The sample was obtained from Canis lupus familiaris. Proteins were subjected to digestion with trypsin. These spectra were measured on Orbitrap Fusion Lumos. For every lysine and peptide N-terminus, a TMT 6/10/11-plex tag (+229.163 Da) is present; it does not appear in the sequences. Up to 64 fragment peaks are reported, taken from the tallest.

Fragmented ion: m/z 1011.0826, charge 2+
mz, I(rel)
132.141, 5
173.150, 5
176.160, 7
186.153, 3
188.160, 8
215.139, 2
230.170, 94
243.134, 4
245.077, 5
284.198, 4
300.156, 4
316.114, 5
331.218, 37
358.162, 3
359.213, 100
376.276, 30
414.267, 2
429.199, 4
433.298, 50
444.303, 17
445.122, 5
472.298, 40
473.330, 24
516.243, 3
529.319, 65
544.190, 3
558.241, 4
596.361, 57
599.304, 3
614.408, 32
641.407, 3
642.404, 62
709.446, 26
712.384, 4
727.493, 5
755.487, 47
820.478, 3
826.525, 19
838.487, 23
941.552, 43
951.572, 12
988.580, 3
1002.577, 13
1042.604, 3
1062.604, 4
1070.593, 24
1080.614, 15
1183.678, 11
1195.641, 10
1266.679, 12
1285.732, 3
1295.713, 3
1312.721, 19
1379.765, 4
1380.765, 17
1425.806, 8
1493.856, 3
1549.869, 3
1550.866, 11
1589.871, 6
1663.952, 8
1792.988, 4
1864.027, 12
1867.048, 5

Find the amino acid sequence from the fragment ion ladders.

Precursor: m/z 1011.0826; charge: 2+; neutral mass: 2020.151 Da.

Reading the y ions from the C-terminus, with water plus a proton (19.018) as the start:
y1 376.276: +357.258 = K(+229.16)
y2 433.298: +57.022 = G
y3 596.361: +163.063 = Y
y4 709.446: +113.085 = L/I
y5 838.487: +129.041 = E
y6 951.572: +113.085 = L/I
y7 1080.614: +129.042 = E
y8 1195.641: +115.027 = D
y9 1266.679: +71.038 = A
y10 1379.765: +113.086 = L/I
y12 1549.869: +170.104 = perhaps A + V, or G + L/I (order unknown)
Beyond the last y ion, up to the whole peptide (MH+): 471.29 = perhaps E + L/I, after taking off the terminal +229.16 (order unknown)

b series, read from the N-terminus, beginning at a proton (1.007):
b1 359.213: +358.206 = E with the terminal +229.16
b2 472.298: +113.085 = L/I
b3 529.319: +57.021 = G
b4 642.404: +113.085 = L/I
b5 755.487: +113.083 = L/I
b6 826.525: +71.038 = A
b7 941.552: +115.027 = D
b8 1070.593: +129.041 = E
b9 1183.678: +113.085 = L/I
b10 1312.721: +129.043 = E
b11 1425.806: +113.085 = L/I
Between the last b ion and the whole peptide (MH+ - H2O): 577.34 = an unassigned stretch

Match: EIGLLADEIEIYGK, calculated mass 2020.150 Da. Note that the steps do not separate L from I.

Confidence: 0.99
Fragment assignments: 215.14: internal EI-CO, 230.17: intact tag, 243.13: internal EI, 245.08: internal DE, 284.20: internal IGL, 300.16: internal LAD, 316.11: internal ADE, 331.22: a1, 358.16: internal DEI, 359.21: b1, 376.28: y1, 429.20: internal LADE, 433.30: y2, 444.30: a2, 472.30: b2, 529.32: b3, 596.36: y3, 614.41: a4, 642.40: b4, 709.45: y4, 727.49: a5, 755.49: b5, 820.48: y5-H2O, 826.53: b6, 838.49: y5, 941.55: b7, 951.57: y6, 1002.58: p-NH3 2+, 1042.60: a8, 1062.60: y7-H2O, 1070.59: b8, 1080.61: y7, 1183.68: b9, 1195.64: y8, 1266.68: y9, 1312.72: b10, 1379.77: y10, 1425.81: b11, 1549.87: y12